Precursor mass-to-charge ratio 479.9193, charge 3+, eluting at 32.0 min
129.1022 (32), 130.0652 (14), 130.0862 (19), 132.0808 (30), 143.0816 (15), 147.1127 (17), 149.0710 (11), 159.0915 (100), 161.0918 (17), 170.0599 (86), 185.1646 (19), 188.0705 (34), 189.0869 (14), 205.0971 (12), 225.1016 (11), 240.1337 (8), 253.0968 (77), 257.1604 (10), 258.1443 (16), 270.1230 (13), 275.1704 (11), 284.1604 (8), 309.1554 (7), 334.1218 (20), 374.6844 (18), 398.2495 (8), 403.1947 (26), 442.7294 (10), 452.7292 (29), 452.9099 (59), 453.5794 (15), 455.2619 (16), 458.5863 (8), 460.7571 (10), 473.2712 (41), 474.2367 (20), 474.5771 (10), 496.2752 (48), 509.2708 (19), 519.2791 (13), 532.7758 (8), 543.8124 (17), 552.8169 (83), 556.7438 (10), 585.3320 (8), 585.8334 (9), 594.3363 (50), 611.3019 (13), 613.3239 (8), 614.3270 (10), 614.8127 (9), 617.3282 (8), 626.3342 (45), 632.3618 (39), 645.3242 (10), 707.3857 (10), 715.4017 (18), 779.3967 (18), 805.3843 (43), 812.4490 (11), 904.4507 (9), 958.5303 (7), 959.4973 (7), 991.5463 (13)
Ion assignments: 129.1022: y1-18 | 130.0862: y1-17 | 147.1127: y1 | 159.0915: imm W | 257.1604: y2-18 | 258.1443: y2-17 | 270.1230: b2-64 | 275.1704: y2 | 334.1218: b2 | 398.2495: int LAGR | 455.2619: y4-18 | 458.5863: prec-64^3 | 460.7571: y8^2 | 473.2712: y4 | 496.2752: y9^2 | 543.8124: y10-18^2 | 552.8169: y10^2 | 594.3363: y11-64^2 | 617.3282: y11-18^2 | 626.3342: y11^2 | 707.3857: y6 | 991.5463: y9
Proposed peptides:
1. WM(+15.99)LAGRPHPTQK - 0.99
Molecular formula: C64H100N20O16S | Calculated mass: 1436.7347 Da | Precursor error: +1.0 ppm | Share of listed intensity explained: 42% | Bonds covered: 8 of 11 | Taxon: Mus musculus | Measured neutral mass: 1436.736 Da

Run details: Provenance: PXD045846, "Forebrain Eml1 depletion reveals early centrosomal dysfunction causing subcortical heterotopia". The sample was sourced from Mus musculus. Sample details: strain: Neuro2A; material: cells; genotype: BioID-EML1 wild type; treatment: biotin; dose: 0.05 mM; extract: streptavidin pull-down of biotinylated proteins. The enzyme used for digestion was trypsin. MS2 spectra: HCD, acquired on Q Exactive.